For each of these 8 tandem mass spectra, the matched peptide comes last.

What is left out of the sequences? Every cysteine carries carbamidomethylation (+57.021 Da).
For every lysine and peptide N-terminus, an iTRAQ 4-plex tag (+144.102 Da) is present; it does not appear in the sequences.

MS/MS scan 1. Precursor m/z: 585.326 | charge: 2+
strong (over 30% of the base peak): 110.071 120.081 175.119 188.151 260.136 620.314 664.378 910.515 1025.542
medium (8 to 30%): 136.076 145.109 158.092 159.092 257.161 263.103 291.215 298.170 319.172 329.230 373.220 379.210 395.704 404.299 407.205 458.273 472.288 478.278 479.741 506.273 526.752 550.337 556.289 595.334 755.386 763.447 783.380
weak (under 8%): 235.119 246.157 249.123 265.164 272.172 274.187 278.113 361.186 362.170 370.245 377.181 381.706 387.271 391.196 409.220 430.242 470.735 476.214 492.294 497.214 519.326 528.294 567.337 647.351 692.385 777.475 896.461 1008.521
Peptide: DFVNYLVR
ID confidence: high
Calculated mass: 1168.6362 Da; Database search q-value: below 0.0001; Organism: Mus musculus; Precursor neutral mass: 1168.637 Da
Peak labels:
- Imm-F, 120.081
- Imm-Y, 136.076
- whole tag, 145.109
- y(1)-NH3, 158.092
- y(1), 175.119
- y(2)-NH3, 257.161
- b(1), 260.136
- y(2), 274.187
- internal NY, 278.113
- internal FVN, 361.186
- y(3)-NH3, 370.245
- internal VNY, 377.181
- a(2), 379.210
- y(3), 387.271
- internal NYL, 391.196
- b(2), 407.205
- a(3), 478.278
- b(3), 506.273
- y(4), 550.337
- b(4), 620.314
- y(5)-NH3, 647.351
- y(5), 664.378
- a(5), 755.386
- y(6), 763.447
- b(5), 783.380
- b(6), 896.461
- y(7), 910.515

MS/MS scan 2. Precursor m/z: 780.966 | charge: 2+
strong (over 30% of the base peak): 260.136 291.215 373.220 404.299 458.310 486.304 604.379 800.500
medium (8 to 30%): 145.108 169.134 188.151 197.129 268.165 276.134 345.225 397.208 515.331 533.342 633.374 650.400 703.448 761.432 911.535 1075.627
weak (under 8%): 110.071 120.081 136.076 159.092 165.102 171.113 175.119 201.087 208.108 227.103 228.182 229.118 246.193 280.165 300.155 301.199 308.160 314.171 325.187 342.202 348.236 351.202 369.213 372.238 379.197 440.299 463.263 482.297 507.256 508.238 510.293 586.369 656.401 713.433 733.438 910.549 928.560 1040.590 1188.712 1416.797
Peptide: DLLFQPVAELK
ID confidence: high
Calculated mass: 1559.9167 Da; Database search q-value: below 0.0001; Organism: Mus musculus; Precursor neutral mass: 1559.917 Da
Peak labels:
- Imm-F, 120.081
- whole tag, 145.108
- internal PV-CO, 169.134
- internal VA, 171.113
- internal PV, 197.129
- internal AE, 201.087
- b(1), 260.136
- internal PVA, 268.165
- internal FQ, 276.134
- y(1), 291.215
- internal VAE, 300.155
- internal AEL, 314.171
- internal QPV, 325.187
- a(2), 345.225
- b(2), 373.220
- internal PVAE, 397.208
- y(2), 404.299
- a(3), 458.310
- b(3), 486.304
- internal PVAEL, 510.293
- y(3)-H2O, 515.331
- y(3), 533.342
- y(4)-H2O, 586.369
- y(4), 604.379
- b(4), 633.374
- y(5), 703.448
- a(5), 733.438
- b(5), 761.432
- y(6), 800.500
- y(7)-H2O, 910.549
- y(7)-NH3, 911.535
- y(7), 928.560
- y(8), 1075.627
- y(9), 1188.712

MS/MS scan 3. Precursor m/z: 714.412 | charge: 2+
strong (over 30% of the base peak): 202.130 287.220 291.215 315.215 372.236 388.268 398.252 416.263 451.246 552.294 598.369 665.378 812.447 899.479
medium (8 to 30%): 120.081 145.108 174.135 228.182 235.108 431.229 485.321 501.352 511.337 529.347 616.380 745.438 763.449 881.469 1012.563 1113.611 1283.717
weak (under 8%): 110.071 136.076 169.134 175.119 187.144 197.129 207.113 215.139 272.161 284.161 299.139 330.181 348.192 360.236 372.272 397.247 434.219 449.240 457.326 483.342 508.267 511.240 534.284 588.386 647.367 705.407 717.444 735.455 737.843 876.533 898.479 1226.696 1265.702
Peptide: GLTISFLTCK
ID confidence: high
Calculated mass: 1426.8098 Da; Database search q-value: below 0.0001; Organism: Mus musculus; Precursor neutral mass: 1426.809 Da
Peak labels:
- Imm-F, 120.081
- whole tag, 145.108
- a(1), 174.135
- internal LT-CO, 187.144
- internal LT-H2O, 197.129
- b(1), 202.130
- internal SF-CO, 207.113
- internal LT, 215.139
- internal SF, 235.108
- a(2), 287.220
- y(1), 291.215
- b(2), 315.215
- internal ISF-H2O, 330.181
- internal ISF, 348.192
- a(3), 388.268
- b(3)-H2O, 398.252
- b(3), 416.263
- y(2)-NH3, 434.219
- internal TISF, 449.240
- y(2), 451.246
- a(4), 501.352
- b(4)-H2O, 511.337
- b(4), 529.347
- y(3)-H2O, 534.284
- y(3), 552.294
- a(5), 588.386
- b(5)-H2O, 598.369
- b(5), 616.380
- y(4)-H2O, 647.367
- y(4), 665.378
- precursor-H2O²⁺, 705.407
- a(6), 735.455
- b(6)-H2O, 745.438
- b(6), 763.449
- y(5), 812.447
- b(7), 876.533
- y(6)-H2O, 881.469
- y(6), 899.479
- y(7), 1012.563
- y(8), 1113.611
- y(9), 1226.696

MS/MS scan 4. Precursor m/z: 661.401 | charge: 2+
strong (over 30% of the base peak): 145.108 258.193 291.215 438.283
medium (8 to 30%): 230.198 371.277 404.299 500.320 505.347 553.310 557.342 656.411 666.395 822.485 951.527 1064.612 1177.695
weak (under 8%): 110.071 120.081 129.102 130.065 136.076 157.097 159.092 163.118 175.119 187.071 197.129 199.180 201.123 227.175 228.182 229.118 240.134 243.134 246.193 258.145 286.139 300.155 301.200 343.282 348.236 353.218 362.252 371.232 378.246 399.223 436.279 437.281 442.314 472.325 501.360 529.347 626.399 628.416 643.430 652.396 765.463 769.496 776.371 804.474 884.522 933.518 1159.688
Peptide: LIEGVLDFK
ID confidence: high
Calculated mass: 1320.7897 Da; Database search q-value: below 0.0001; Organism: Mus musculus; Precursor neutral mass: 1320.787 Da
Peak labels:
- Imm-F, 120.081
- internal GV-CO, 129.102
- whole tag, 145.108
- internal GV, 157.097
- internal EG, 187.071
- internal LD-CO, 201.123
- internal LD, 229.118
- a(1), 230.198
- internal IE, 243.134
- b(1), 258.193
- internal EGV, 286.139
- y(1), 291.215
- internal IEG, 300.155
- a(2), 343.282
- b(2), 371.277
- internal IEGV, 399.223
- y(2), 438.283
- a(3), 472.325
- b(3), 500.320
- a(4), 529.347
- y(3), 553.310
- b(4), 557.342
- a(5), 628.416
- precursor-H2O²⁺, 652.396
- b(5), 656.411
- y(4), 666.395
- y(5), 765.463
- b(6), 769.496
- y(6)-H2O, 804.474
- y(6), 822.485
- b(7), 884.522
- y(7)-H2O, 933.518
- y(7), 951.527
- y(8), 1064.612

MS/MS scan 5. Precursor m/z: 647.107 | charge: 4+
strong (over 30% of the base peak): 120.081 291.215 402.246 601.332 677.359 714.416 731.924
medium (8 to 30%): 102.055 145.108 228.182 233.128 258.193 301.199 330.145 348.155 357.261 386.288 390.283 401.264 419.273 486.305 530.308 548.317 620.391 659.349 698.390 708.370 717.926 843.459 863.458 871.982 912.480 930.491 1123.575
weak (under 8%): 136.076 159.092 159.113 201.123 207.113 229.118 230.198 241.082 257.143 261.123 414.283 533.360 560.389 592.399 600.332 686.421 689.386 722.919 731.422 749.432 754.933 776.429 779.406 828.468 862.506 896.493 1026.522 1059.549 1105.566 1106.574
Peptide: LVEDLESFLKPYSVEEQK
ID confidence: high
Calculated mass: 2584.4002 Da; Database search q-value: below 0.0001; Organism: Mus musculus; Precursor neutral mass: 2584.399 Da
Peak labels:
- Imm-E, 102.055
- Imm-F, 120.081
- Imm-Y, 136.076
- whole tag, 145.108
- internal VE-CO, 201.123
- internal VE, 229.118
- a(1), 230.198
- internal PY-CO, 233.128
- b(1), 258.193
- internal PY, 261.123
- y(1), 291.215
- internal PYS-H2O, 330.145
- internal PYS, 348.155
- b(2), 357.261
- internal LK, 386.288
- y(2)-H2O, 401.264
- y(2)-NH3, 402.246
- y(2), 419.273
- b(3), 486.305
- y(3)-H2O, 530.308
- internal FLK, 533.360
- y(3), 548.317
- b(4), 601.332
- internal SFLK, 620.391
- y(4)-H2O, 659.349
- y(4), 677.359
- a(5), 686.421
- y(9)-H2O²⁺, 689.386
- y(9)²⁺, 698.390
- b(5), 714.416
- b(10)-H2O²⁺, 722.919
- b(10)²⁺, 731.924
- y(10)²⁺, 754.933
- y(5), 776.429
- y(11)²⁺, 828.468
- b(6), 843.459
- y(6), 863.458
- y(12)²⁺, 871.982
- b(13)-H2O²⁺, 896.493
- b(7)-H2O, 912.480
- b(7), 930.491
- y(7), 1026.522
- b(8)-H2O, 1059.549
- y(8)-H2O, 1105.566
- y(16)-NH3²⁺, 1106.574
- y(8), 1123.575

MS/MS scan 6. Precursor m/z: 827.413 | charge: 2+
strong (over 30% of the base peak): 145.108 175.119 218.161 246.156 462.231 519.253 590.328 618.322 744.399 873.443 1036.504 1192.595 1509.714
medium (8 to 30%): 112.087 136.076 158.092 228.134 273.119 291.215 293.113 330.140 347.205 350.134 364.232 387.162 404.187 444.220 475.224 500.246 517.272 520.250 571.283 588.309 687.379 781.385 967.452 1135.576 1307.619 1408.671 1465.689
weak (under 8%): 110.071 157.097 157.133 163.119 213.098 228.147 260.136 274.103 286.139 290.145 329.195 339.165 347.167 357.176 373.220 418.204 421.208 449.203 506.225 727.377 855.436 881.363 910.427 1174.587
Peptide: TTDGVYEGVAIGGDR
ID confidence: high
Calculated mass: 1652.8128 Da; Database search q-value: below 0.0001; Organism: Mus musculus; Precursor neutral mass: 1652.811 Da
Peak labels:
- Imm-R-NH3, 112.087
- Imm-Y, 136.076
- whole tag, 145.108
- internal GV, 157.097
- y(1)-NH3, 158.092
- y(1), 175.119
- a(1), 218.161
- internal GVA, 228.134
- b(1), 246.156
- y(2)-NH3, 273.119
- internal TDG, 274.103
- internal EGV, 286.139
- y(2), 290.145
- internal YE, 293.113
- b(2)-H2O, 329.195
- y(3)-NH3, 330.140
- y(3), 347.167
- b(2), 347.205
- internal YEG, 350.134
- internal EGVA, 357.176
- y(4)-NH3, 387.162
- y(4), 404.187
- b(3)-H2O, 444.220
- internal GVYE, 449.203
- b(3), 462.231
- y(5)-NH3, 500.246
- y(5), 517.272
- b(4), 519.253
- y(6)-NH3, 571.283
- y(6), 588.309
- a(5), 590.328
- b(5), 618.322
- y(7), 687.379
- y(8)-NH3, 727.377
- y(8), 744.399
- b(6), 781.385
- y(9)-H2O, 855.436
- y(9), 873.443
- b(7), 910.427
- b(8), 967.452
- y(10), 1036.504
- y(11), 1135.576
- y(12)-H2O, 1174.587
- y(12), 1192.595
- y(13), 1307.619
- y(14), 1408.671

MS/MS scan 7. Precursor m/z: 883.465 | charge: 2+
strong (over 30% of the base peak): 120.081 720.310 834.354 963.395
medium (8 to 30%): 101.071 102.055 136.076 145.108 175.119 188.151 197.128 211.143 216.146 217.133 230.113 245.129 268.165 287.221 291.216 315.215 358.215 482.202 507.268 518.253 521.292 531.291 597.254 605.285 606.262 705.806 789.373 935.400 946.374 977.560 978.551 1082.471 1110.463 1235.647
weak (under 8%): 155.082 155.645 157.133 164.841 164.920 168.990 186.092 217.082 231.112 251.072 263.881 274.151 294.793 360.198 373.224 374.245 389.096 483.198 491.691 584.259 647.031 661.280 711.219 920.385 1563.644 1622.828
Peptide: AVTDEEPFLIFANR
ID confidence: high
Calculated mass: 1764.9168 Da; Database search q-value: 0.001; Organism: Mus musculus; Precursor neutral mass: 1764.915 Da
Peak labels:
- Imm-E, 102.055
- Imm-F, 120.081
- whole tag, 145.108
- y(1), 175.119
- a(1), 188.151
- b(1), 216.146
- a(2), 287.221
- b(2), 315.215
- internal PFL, 358.215
- y(3), 360.198
- internal FLI, 374.245
- y(4), 507.268
- b(4), 531.291
- b(6), 789.373
- y(8), 977.560
- y(10), 1235.647

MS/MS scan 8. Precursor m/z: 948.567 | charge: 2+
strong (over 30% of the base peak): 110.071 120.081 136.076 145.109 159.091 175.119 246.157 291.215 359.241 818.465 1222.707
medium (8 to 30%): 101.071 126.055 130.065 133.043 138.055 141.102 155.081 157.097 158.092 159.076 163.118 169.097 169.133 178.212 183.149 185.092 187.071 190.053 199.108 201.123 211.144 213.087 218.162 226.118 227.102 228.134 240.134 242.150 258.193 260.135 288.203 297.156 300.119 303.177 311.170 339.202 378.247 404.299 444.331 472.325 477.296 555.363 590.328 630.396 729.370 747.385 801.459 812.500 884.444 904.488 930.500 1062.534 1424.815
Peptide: TLLTTPALEPLQVSLR
ID confidence: fairly high
Calculated mass: 1895.1213 Da; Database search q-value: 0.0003; Organism: Mus musculus; Precursor neutral mass: 1895.119 Da
Peak labels:
- Imm-Q, 101.071
- whole tag, 145.109
- y(1)-NH3, 158.092
- y(1), 175.119
- a(1), 218.162
- b(1), 246.157
- y(2), 288.203
- internal PLQ, 339.202
- b(2), 359.241
- a(3), 444.331
- b(3), 472.325
- b(4)-H2O, 555.363
- y(7), 812.500
- y(11), 1222.707
- y(13), 1424.815

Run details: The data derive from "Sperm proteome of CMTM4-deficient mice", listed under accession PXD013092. The origin of the sample is Mus musculus. Recorded for this sample: material: sperm; itraq mix: Cmtm4 knockout and wild type. Protease for the digest: trypsin. Acquisition instrument: Q Exactive.